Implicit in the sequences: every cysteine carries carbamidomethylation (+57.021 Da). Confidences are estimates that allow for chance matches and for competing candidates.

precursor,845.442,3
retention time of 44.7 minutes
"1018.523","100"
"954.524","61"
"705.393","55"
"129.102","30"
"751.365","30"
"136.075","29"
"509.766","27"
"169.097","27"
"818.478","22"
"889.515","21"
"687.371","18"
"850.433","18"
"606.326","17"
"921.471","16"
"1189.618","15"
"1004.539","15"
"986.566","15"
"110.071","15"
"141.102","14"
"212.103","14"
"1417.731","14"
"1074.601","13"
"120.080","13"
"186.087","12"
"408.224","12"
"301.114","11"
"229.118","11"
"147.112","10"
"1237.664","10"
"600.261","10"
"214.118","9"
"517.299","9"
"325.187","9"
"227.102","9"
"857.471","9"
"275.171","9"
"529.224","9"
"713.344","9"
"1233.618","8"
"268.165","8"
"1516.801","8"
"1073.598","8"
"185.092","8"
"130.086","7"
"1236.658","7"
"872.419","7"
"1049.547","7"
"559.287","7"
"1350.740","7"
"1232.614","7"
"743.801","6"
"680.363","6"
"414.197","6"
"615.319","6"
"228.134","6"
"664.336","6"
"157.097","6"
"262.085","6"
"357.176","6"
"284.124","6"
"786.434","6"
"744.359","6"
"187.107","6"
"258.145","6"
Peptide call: AKGYSVVLADGQLDVPAVSM[Oxidation]LEQK (0.99)
Mods: oxidation on M20; Molecular formula: C111H184N28O37S; Calculated mass: 2533.3098 Da; Matched intensity: 76%; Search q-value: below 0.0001; Residues whose order the peaks leave open: A1-V6, G11-Q12, L21-E22
Fragment annotation: {"b3-H2O(2+)": 120.08, "y1-H2O": 129.10, "y1-NH3": 130.09, "Y immonium": 136.08, "internal PA-CO": 141.10, "y1": 147.11, "internal PA": 169.10, "internal GQ": 186.09, "internal SV": 187.11, "internal LD": 229.12, "y2-NH3": 258.15, "internal VPA": 268.17, "y2": 275.17, "internal DGQ": 301.11, "internal QLD": 357.18, "internal DGQL": 414.20, "y9(2+)": 509.77, "y4": 517.30, "b6": 606.33, "internal PAVSM[Oxidation]L": 615.32, "y5": 664.34, "y6-CH4SO": 687.37, "b7": 705.39, "y6": 751.37, "y7-CH4SO": 786.43, "b8": 818.48, "y7": 850.43, "y8-CH4SO": 857.47, "b9": 889.52, "y8": 921.47, "y9-CH4SO": 954.52, "b10": 1004.54, "y9": 1018.52, "y20-NH3(2+)": 1049.55, "b12": 1189.62, "y11": 1232.61, "y11 isotope": 1233.62, "b14": 1417.73, "b15": 1516.80}

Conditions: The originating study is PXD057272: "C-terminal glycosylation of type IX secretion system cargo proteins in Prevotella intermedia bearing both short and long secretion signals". Taxon: Prevotella intermedia ATCC 25611 = DSM 20706. Experimental condition: strain: ATCC 25611; medium: brain-heart infusion and tryptic soy broth with hemin, vitamin K and cysteine; time: 24 h growth. The proteins underwent trypsin digestion. The instrument was Orbitrap Fusion Lumos.